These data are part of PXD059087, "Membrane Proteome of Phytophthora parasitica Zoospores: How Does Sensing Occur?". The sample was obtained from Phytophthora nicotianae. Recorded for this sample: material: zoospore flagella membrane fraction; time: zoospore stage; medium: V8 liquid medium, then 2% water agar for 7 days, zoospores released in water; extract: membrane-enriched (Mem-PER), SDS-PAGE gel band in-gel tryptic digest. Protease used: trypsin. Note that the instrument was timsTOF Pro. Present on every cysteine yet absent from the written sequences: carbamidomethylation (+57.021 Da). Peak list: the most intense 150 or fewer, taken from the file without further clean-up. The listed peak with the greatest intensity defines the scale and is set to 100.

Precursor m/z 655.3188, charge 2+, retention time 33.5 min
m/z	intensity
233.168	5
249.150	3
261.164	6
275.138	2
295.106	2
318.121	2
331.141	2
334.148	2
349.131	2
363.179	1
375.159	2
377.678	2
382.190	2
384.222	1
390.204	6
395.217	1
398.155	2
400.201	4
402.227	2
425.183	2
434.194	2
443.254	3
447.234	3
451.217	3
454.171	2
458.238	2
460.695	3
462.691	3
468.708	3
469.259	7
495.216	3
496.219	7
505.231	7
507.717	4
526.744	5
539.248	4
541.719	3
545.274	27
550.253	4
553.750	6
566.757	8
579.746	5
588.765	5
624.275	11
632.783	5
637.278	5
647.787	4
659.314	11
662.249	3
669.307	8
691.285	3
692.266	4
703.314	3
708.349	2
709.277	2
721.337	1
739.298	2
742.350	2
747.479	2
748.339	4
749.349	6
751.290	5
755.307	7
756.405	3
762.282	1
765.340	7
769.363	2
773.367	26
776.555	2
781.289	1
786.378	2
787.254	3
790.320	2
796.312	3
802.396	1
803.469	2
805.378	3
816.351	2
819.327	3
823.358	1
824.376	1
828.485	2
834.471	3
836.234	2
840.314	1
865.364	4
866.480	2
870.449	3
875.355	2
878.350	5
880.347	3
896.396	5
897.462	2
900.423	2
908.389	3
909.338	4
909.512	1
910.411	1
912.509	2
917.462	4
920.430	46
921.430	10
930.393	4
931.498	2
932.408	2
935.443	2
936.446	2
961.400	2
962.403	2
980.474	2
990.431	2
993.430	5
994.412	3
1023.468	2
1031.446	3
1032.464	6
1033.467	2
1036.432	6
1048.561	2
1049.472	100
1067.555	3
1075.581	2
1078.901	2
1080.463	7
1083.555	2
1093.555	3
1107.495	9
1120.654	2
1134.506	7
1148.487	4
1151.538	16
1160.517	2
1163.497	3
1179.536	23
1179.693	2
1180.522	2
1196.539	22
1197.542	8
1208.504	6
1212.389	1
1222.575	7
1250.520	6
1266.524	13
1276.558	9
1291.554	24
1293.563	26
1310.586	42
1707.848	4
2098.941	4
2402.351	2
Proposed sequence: LFEFNNPWDK (very strong)
Calculated mass: 1308.6139 Da
Mass error: +7.0 ppm
Matched intensity: 32%
Cleavages seen: 6 of 9
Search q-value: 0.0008
Protein match: NADH dehydrogenase subunit 9 (nad9, A0A222AK38)
Location: 175-184
Neutral mass: 1308.623 Da
Assignments: 233.168 [a2] | 261.164 [b2] | 390.204 [b3] | 545.274 [y4] | 659.314 [y5] | 748.339 [b6-NH3] | 773.367 [y6] | 920.430 [y7] | 921.430 [y7 isotope] | 1049.472 [y8] | 1196.539 [y9] | 1197.542 [y9 isotope]